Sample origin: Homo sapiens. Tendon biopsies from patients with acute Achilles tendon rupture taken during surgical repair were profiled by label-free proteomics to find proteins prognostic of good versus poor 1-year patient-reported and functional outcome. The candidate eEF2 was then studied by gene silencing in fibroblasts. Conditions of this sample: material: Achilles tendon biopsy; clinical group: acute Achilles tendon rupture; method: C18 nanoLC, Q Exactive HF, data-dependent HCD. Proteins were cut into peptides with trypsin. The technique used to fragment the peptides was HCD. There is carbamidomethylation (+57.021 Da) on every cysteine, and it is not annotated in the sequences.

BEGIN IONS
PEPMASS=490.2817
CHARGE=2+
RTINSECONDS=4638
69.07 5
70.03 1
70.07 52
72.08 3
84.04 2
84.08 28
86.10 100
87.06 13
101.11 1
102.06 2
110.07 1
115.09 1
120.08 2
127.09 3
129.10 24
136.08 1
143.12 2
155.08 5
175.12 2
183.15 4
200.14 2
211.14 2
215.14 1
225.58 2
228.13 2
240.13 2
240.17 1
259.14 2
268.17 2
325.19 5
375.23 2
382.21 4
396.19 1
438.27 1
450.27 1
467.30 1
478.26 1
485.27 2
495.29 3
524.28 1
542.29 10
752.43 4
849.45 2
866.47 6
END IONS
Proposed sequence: not identified
Precursor neutral mass: 978.549 Da